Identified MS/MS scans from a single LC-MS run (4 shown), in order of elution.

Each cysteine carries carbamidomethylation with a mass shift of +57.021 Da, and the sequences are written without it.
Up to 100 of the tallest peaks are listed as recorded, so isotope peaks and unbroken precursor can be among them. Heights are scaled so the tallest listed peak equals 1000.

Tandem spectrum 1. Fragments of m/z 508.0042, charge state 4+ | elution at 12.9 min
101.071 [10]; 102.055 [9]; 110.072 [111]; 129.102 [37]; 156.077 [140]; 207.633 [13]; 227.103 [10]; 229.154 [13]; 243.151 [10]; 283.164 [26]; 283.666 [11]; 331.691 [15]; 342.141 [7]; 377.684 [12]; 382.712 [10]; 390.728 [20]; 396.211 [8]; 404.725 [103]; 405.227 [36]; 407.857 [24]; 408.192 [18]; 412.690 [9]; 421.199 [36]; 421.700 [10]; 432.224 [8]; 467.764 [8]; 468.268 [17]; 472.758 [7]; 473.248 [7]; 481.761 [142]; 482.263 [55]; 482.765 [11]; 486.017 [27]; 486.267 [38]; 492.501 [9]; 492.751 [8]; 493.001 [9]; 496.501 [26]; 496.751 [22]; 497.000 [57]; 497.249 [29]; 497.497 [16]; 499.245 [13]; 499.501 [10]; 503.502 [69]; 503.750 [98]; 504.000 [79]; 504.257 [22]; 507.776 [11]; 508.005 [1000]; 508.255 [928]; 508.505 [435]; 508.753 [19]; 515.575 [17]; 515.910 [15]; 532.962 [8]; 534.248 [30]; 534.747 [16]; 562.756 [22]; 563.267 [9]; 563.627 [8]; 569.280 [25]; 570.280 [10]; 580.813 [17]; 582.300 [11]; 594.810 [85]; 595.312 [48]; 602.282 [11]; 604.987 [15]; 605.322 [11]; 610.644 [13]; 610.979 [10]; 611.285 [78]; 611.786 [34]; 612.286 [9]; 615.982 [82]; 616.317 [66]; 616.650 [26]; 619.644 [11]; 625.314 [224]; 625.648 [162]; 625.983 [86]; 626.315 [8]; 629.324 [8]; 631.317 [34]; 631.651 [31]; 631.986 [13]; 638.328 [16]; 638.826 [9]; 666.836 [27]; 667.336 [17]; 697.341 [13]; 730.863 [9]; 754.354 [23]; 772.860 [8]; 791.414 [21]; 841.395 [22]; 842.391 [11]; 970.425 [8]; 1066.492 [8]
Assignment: TRRAPPEPGPESGQARGEH, secure, 99%
Theoretical neutral mass: 2027.9885 Da; Error: -0.4 ppm
Fragment matches:
mz,ion
156.077,y1
342.141,y3
569.280,y5
697.341,y6
754.354,y7
377.684,y7^2
841.395,y8
421.199,y8^2
534.248,y10^2
562.756,y11^2
611.285,y12^2
407.857,y12^3
772.860,y15^2
515.575,y15^3
207.633,b3^2
243.151,b4^2
404.725,b7^2
481.761,b9^2
594.810,b11^2
638.328,b12^2
666.836,b13^2
730.863,b14^2
582.300,b17^3
625.314,b18^3
412.690,y8-17^2
602.282,y12-18^2
468.268,b4-17
283.164,b5-17^2
331.691,b6-17^2
791.414,b7-17
396.211,b7-17^2
472.758,b9-18^2
473.248,b9-17^2
629.324,b12-18^2
503.502,parent-18^4
503.750,parent-17^4
508.005,parent^4
227.103,int PE
101.071,Q immonium
102.055,E immonium
110.072,H immonium
283.666,b5-17^2 iso1
405.227,b7^2 iso1
408.192,y12^3 iso1
421.700,y8^2 iso1
482.263,b9^2 iso1
482.765,b9^2 iso2
504.000,parent-17^4 iso1
508.255,parent^4 iso1
508.505,parent^4 iso2
508.753,parent^4 iso3
515.910,y15^3 iso1
534.747,y10^2 iso1
570.280,y5 iso1
595.312,b11^2 iso1
611.786,y12^2 iso1
612.286,y12^2 iso2
625.648,b18^3 iso1
625.983,b18^3 iso2
626.315,b18^3 iso3
638.826,b12^2 iso1
667.336,b13^2 iso1
842.391,y8 iso1

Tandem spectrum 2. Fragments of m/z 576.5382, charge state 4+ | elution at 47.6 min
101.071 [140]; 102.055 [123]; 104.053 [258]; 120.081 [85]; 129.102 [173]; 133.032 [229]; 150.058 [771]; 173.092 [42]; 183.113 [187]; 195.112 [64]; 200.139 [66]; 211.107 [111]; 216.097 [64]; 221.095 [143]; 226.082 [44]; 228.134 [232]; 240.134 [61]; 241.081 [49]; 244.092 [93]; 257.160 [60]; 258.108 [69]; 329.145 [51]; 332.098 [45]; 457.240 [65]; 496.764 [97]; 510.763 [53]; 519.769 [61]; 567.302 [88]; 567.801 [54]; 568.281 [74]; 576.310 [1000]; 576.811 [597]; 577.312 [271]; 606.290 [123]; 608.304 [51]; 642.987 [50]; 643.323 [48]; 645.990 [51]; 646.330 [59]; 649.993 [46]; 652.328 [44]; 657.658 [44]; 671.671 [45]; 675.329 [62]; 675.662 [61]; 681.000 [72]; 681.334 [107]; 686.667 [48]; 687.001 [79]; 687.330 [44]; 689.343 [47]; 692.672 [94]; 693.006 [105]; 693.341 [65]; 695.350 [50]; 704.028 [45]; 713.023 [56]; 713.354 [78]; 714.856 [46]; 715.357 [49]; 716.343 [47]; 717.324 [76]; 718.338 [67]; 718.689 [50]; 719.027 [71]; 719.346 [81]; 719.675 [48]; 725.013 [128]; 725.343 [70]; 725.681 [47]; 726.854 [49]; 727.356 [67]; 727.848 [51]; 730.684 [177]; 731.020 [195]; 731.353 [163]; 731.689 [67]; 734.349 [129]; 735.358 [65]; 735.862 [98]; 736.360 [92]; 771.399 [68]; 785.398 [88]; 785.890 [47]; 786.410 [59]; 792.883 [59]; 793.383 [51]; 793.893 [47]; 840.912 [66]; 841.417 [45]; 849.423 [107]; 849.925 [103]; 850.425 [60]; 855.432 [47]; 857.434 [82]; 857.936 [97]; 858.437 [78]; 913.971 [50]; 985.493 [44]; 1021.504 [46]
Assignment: LNEENLRKQEESVQKQEAM, secure, 99%
Theoretical neutral mass: 2302.1223 Da; Error: +0.6 ppm
Fragment matches:
mz,ion
150.058,y1
221.095,y2
606.290,y5
734.349,y6
692.672,y17^3
730.684,y18^3
228.134,b2
735.862,b12^2
785.398,b13^2
849.423,b14^2
718.689,b18^3
716.343,y6-18
717.324,y6-17
211.107,b2-17
726.854,b12-18^2
727.356,b12-17^2
840.912,b14-17^2
200.139,a2
329.145,int QEA
457.240,int KQEA
101.071,Q immonium
102.055,E immonium
104.053,M immonium
693.006,y17^3 iso1
693.341,y17^3 iso2
719.027,b18^3 iso1
731.020,y18^3 iso1
731.353,y18^3 iso2
731.689,y18^3 iso3
735.358,y6 iso1
736.360,b12^2 iso1
841.417,b14-17^2 iso1
849.925,b14^2 iso1
850.425,b14^2 iso2

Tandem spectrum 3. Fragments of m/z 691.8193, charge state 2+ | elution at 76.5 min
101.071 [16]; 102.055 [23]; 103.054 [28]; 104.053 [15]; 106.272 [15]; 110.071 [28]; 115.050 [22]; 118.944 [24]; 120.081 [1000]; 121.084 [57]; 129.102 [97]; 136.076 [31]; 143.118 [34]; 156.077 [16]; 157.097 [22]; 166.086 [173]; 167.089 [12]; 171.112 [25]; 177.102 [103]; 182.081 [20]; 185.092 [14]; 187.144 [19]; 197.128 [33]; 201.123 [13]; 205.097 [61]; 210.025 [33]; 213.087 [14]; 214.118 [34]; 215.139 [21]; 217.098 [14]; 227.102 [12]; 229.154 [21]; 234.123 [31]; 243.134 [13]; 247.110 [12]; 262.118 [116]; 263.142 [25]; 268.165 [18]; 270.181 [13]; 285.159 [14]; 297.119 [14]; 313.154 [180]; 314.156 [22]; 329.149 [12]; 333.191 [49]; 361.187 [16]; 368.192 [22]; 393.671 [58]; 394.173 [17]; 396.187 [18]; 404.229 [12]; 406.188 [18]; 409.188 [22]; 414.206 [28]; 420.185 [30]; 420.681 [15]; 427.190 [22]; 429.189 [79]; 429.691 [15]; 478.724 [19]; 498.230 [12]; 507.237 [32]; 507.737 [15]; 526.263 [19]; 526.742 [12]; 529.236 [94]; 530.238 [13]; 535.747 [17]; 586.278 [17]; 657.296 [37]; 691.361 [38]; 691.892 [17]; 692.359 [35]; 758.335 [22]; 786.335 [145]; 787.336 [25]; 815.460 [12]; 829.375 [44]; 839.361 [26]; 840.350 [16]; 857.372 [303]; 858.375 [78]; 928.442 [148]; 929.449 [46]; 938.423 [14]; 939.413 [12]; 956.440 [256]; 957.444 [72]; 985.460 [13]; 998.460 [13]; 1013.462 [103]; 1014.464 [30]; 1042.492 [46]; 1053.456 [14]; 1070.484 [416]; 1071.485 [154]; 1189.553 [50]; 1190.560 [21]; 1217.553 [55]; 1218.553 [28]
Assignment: RQEN[Deamidated]QEAVGGFF, probable, 95%
Theoretical neutral mass: 1381.6262 Da; Error: -1.6 ppm
Fragment matches:
mz,ion
166.086,y1
313.154,y2
526.263,y5
414.206,b3
529.236,b4
657.296,b5
786.335,b6
393.671,b6^2
857.372,b7
429.189,b7^2
956.440,b8
478.724,b8^2
1013.462,b9
507.237,b9^2
1070.484,b10
535.747,b10^2
1217.553,b11
409.188,y4-18
839.361,b7-18
840.350,b7-17
420.185,b7-18^2
420.681,b7-17^2
938.423,b8-18
939.413,b8-17
498.230,b9-18^2
1053.456,b10-17
526.742,b10-18^2
829.375,a7
928.442,a8
985.460,a9
1042.492,a10
1189.553,a11
115.050,int GG
129.102,int VG-28
143.118,int AV-28
157.097,int VG
171.112,int AV
177.102,int GF-28
205.097,int GF
214.118,int VGG
262.118,int GGF
361.187,int VGGF
101.071,Q immonium
102.055,E immonium
120.081,F immonium
121.084,F immonium iso1
167.089,y1 iso1
314.156,y2 iso1
394.173,b6^2 iso1
429.691,b7^2 iso1
507.737,b9^2 iso1
530.238,b4 iso1
787.336,b6 iso1
858.375,b7 iso1
929.449,a8 iso1
957.444,b8 iso1
1014.464,b9 iso1
1071.485,b10 iso1
1190.560,a11 iso1
1218.553,b11 iso1

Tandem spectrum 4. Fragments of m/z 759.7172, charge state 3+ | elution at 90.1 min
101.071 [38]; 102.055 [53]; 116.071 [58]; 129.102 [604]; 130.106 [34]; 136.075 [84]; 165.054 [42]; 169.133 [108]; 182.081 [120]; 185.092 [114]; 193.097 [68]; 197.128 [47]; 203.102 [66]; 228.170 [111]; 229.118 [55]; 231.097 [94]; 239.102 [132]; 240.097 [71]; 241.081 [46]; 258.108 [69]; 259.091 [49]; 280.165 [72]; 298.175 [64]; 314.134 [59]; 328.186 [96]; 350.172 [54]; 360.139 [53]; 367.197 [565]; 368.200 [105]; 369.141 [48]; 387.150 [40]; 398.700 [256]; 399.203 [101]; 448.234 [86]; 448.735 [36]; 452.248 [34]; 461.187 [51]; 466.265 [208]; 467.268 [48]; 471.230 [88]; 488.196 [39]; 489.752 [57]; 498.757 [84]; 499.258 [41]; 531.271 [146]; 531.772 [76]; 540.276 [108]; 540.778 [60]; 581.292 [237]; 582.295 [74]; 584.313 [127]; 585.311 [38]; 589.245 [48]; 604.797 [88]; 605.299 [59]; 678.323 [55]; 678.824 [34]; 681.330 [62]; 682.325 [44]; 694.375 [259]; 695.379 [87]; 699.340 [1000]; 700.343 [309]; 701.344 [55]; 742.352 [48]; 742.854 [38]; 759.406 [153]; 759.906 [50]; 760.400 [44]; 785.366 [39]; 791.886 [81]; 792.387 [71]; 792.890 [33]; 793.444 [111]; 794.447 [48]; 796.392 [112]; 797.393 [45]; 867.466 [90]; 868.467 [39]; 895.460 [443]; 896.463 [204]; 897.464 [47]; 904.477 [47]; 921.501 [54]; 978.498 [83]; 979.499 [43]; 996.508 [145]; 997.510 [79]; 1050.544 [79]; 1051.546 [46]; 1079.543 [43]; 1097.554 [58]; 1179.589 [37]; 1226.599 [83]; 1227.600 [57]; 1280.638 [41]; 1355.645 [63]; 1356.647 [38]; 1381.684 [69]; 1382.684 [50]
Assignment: RNAELDPVTTEEQVLDVKGY isolated at M+1, secure, 99%
Theoretical neutral mass: 2275.1332 Da
Fragment matches:
mz,ion
182.081,y1
239.102,y2
367.197,y3
466.265,y4
581.292,y5
694.375,y6
793.444,y7
921.501,y8
1050.544,y9
1179.589,y10
1280.638,y11
1381.684,y12
471.230,b4
584.313,b5
699.340,b6
350.172,b6^2
796.392,b7
398.700,b7^2
895.460,b8
448.234,b8^2
996.508,b9
498.757,b9^2
1097.554,b10
1226.599,b11
1355.645,b12
678.323,b12^2
742.352,b13^2
791.886,b14^2
904.477,y8-17
452.248,y8-18^2
681.330,b6-18
978.498,b9-18
489.752,b9-18^2
1079.543,b10-18
540.276,b10-18^2
604.797,b11-18^2
867.466,a8
169.133,int PV-28
185.092,int TT-18
197.128,int PV
203.102,int TT
228.170,int VK
229.118,int LD
231.097,int TE
240.097,int EQ-18
241.081,int EE-18
258.108,int EQ
259.091,int EE
280.165,int PVT-18
298.175,int PVT
328.186,int VLD
360.139,int TEE
369.141,int EEQ-18
387.150,int EEQ
461.187,int TTEE
488.196,int TEEQ
101.071,Q immonium
102.055,E immonium
136.075,Y immonium
368.200,y3 iso1
399.203,b7^2 iso1
448.735,b8^2 iso1
467.268,y4 iso1
499.258,b9^2 iso1
540.778,b10-18^2 iso1
582.295,y5 iso1
585.311,b5 iso1
605.299,b11-18^2 iso1
678.824,b12^2 iso1
695.379,y6 iso1
700.343,b6 iso1
701.344,b6 iso2
742.854,b13^2 iso1
792.387,b14^2 iso1
792.890,b14^2 iso2
794.447,y7 iso1
797.393,b7 iso1
868.467,a8 iso1
896.463,b8 iso1
897.464,b8 iso2
979.499,b9-18 iso1
997.510,b9 iso1
1051.546,y9 iso1
1227.600,b11 iso1
1356.647,b12 iso1
1382.684,y12 iso1

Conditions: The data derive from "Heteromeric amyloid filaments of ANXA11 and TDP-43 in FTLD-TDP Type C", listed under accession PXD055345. The sample material stems from Homo sapiens. Sample conditions: material: prefrontal cortex, sarkosyl-insoluble filament extract; clinical group: FTLD-TDP type C; extract: sarkosyl-insoluble, chymotrypsin digest; fraction: 1. The protease here was chymotrypsin. The spectra come from Q Exactive Plus, and fragmentation was by HCD.